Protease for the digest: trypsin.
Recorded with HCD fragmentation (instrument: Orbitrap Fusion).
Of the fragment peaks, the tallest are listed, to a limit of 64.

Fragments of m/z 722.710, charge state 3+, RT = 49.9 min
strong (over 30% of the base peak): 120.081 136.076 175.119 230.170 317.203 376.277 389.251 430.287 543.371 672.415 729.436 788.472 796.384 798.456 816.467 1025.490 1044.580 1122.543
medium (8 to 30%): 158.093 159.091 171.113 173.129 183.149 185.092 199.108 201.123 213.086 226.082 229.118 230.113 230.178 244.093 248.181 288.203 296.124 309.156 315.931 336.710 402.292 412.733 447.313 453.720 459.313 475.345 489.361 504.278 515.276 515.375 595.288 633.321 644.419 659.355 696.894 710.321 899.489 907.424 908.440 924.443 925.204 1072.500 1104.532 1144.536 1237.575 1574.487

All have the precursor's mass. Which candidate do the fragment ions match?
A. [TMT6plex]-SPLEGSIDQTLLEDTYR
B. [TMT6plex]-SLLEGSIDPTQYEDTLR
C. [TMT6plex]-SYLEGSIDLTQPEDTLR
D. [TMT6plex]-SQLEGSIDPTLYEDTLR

(B)

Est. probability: 0.99
Peak annotations: 230.170 = whole tag, 430.287 = b2+, 816.467 = b6+, 543.371 = b3+, 1122.543 = y9+, 175.119 = y1+, 672.415 = b4+, 389.251 = y3+, 1025.490 = y8+, 796.384 = y6+, 729.436 = b5+, 798.456 = b6-H2O+, 788.472 = a6+, 136.076 = immonium Y, 1044.580 = b8+, 317.203 = b1+, 924.443 = y7+, 504.278 = y4+, 633.321 = y5+, 158.093 = y1-NH3+, 201.123 = internal-SI, 1104.532 = y9-H2O+, 453.720 = y7-H2O++, 173.129 = internal-SI-CO, 907.424 = y7-NH3+, 402.292 = a2+, 515.375 = a3+, 229.118 = internal-ID, 171.113 = internal-PT-CO, 1237.575 = y10+, 288.203 = y2+, 199.108 = internal-PT, 644.419 = a4+, 185.092 = internal-DP-CO, 230.113 = internal-TQ, 213.086 = internal-DP